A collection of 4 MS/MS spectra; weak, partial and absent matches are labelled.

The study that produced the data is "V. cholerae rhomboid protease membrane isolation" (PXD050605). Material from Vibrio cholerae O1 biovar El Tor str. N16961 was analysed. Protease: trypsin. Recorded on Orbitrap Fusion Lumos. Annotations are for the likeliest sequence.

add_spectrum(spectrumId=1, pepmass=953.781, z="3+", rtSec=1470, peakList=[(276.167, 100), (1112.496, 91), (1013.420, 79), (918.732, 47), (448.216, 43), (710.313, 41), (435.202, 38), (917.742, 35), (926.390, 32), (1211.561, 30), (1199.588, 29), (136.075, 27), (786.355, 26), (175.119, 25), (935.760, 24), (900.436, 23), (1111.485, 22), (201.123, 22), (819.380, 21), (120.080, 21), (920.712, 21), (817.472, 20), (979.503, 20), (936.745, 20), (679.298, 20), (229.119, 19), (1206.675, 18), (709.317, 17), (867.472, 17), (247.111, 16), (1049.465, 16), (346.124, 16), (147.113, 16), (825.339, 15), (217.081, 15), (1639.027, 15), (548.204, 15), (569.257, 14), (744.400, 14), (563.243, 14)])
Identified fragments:
y1: 175.119
y2: 276.167
y4: 448.216
y5: 563.243
y6: 710.313
y7: 825.339
y8: 926.390
y9: 1013.420
y10: 1112.496
y11: 1211.561
internal SE: 217.081
internal TED: 346.124
F immonium: 120.080
Y immonium: 136.075
Peptide call: AASEGELAGILGYTEDAVVSTDFN[Deamidated]GDTR
Confidence in the match: 90%
Runners-up: nothing close

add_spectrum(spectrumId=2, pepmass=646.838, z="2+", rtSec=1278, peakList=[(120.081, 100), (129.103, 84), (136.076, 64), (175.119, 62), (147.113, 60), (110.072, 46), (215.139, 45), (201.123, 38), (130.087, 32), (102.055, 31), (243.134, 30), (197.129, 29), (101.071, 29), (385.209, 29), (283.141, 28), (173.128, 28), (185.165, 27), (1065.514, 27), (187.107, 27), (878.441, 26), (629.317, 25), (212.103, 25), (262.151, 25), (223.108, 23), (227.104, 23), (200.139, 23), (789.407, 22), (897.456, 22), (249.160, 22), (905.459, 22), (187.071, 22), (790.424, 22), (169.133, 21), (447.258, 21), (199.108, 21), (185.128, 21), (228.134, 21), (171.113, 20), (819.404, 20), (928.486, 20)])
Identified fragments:
y1: 147.113
y8: 897.456
b3: 212.103
b4: 283.141
y1-18: 129.103
y1-17: 130.087
F immonium: 120.081
Peptide call: PGGAITAAC[Carbamidomethyl]FLSK
Confidence in the match: 60%
Runners-up: nothing close

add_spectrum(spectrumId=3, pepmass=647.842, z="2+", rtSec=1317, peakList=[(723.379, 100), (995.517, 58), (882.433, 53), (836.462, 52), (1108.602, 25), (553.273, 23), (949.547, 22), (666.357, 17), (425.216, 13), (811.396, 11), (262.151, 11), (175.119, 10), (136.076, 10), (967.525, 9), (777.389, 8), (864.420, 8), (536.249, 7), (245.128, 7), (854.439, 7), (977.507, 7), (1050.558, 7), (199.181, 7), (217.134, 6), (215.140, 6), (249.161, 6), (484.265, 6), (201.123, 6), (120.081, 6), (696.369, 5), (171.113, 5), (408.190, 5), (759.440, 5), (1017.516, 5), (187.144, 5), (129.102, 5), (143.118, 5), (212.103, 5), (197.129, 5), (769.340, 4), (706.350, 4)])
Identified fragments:
y1: 175.119
y2: 262.151
y7: 759.440
y9: 1050.558
b2: 245.128
b3: 408.190
b4: 536.249
a2: 217.134
F immonium: 120.081
Y immonium: 136.076
Peptide call: PFYQIVVADSR
Confidence in the match: 70%
Runners-up: nothing close

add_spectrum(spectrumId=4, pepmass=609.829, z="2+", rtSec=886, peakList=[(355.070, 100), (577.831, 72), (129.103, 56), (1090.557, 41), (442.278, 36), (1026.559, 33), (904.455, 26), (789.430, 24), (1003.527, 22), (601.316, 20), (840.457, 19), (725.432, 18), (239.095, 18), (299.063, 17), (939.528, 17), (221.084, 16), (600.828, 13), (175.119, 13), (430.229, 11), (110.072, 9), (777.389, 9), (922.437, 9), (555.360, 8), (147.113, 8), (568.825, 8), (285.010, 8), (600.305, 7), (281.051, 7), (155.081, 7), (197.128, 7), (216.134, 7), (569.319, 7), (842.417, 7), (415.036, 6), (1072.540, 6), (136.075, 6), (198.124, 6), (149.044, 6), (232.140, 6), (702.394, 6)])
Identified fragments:
y1: 175.119
y2: 232.140
y4: 442.278
y5: 555.360
y6: 702.394
y7: 789.430
y8: 904.455
y9: 1003.527
y10: 1090.557
b2: 216.134
b4: 430.229
b7: 777.389
y7-64: 725.432
y8-64: 840.457
y9-64: 939.528
y10-64: 1026.559
y10-18: 1072.540
b2-18: 198.124
p-64^2: 577.831
p-18^2: 600.828
p-17^2: 601.316
Peptide call: KSVDSM[Oxidation]IPIGR
Confidence in the match: 99%
Runners-up: nothing close